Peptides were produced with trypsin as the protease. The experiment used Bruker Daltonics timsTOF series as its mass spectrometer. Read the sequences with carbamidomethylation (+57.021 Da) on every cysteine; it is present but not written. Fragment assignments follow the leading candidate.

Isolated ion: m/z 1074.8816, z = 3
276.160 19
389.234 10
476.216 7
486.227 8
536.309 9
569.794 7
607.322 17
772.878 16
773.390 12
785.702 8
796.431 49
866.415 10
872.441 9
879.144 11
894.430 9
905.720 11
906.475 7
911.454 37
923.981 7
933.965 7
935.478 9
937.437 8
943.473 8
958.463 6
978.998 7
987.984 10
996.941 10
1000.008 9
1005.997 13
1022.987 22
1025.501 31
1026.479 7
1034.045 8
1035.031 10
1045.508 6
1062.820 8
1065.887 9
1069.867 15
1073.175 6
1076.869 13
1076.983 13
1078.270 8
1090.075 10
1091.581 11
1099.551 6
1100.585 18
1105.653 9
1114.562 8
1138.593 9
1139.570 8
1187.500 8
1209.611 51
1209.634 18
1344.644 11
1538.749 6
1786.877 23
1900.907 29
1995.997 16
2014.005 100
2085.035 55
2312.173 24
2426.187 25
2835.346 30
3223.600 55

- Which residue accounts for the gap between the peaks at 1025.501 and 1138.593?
  Gap: 113.092 | Match: leucine or isoleucine (L/I) | Residue mass: 113.084

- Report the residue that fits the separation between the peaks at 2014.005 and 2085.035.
  A residue mass of 71.037, that of alanine (A), matches the observed gap of 71.030.

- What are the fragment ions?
  2014.005 is b18, 2085.035 is b19, 1209.611 is y10, 796.431 is y6, 911.454 is y7, 1025.501 is y8, 1900.907 is b17, 2312.173 is b21, 1786.877 is b16, 276.160 is y2, 607.322 is b11++, 772.878 is b14++, 1995.997 is b18-H2O, 389.234 is y3, 536.309 is y4, 894.430 is y7-NH3, 1138.593 is y9, 872.441 is b8, 1114.562 is b10, 569.794 is y9++, 1099.551 is b20++, 1538.749 is b27++

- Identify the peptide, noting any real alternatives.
  ELGTKDDLLEVAMELENIALNDPYFIEK [90%]

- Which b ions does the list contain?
  b8, b10, b11, b14, b16, b17, b18, b19, b20, b21 and b27.

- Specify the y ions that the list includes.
  y2, y3, y4, y6, y7, y8, y9 and y10.